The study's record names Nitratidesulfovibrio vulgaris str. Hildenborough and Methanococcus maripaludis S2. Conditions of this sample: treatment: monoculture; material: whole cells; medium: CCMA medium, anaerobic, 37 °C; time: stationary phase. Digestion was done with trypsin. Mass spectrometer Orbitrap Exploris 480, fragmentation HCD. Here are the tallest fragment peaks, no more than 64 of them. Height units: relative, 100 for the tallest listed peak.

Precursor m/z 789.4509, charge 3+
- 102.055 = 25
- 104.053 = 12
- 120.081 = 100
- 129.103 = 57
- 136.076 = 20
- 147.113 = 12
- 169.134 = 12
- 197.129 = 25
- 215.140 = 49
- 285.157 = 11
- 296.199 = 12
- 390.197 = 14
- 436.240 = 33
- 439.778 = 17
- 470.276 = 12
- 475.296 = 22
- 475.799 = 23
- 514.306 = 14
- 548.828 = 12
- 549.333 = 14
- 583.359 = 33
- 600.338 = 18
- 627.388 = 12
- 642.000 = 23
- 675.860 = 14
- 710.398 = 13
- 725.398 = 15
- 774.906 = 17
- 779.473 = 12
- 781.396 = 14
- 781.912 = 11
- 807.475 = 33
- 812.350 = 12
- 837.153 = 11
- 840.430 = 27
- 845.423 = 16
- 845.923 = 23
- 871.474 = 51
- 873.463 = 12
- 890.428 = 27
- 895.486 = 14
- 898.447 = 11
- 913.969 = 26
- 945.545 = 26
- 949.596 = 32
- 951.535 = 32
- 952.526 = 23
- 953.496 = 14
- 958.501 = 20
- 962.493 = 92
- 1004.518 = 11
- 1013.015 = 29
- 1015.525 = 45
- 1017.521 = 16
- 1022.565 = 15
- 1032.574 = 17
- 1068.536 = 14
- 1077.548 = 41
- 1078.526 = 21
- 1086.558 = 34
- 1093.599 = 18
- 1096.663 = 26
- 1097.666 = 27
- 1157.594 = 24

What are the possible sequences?
1. AKQAAIPVVAFIAAGSPPM[+15.9949]ILER, probability 99%

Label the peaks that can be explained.
871.474,y7
436.240,y7^2
958.501,y8
1015.525,y9
1086.558,y10
1157.594,y11
470.276,b5
583.359,b6
779.473,b8
439.778,b9^2
949.596,b10
475.296,b10^2
1096.663,b11
548.828,b11^2
807.475,y7-CH4SO
1022.565,y10-CH4SO
1068.536,y10-H2O
1093.599,y11-CH4SO
296.199,PVV internal
514.306,PVVAF internal
627.388,PVVAFI internal
102.055,imm(E)
104.053,imm(M)
120.081,imm(F)
475.799,b10^2+i
549.333,b11^2+i
1097.666,b11+i

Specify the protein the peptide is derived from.
5,10-methylenetetrahydromethanopterin reductase (mer, Q6M159, Methanococcus maripaludis), residues 214 to 236.

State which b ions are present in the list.
b5, b6, b8, b9, b10 and b11.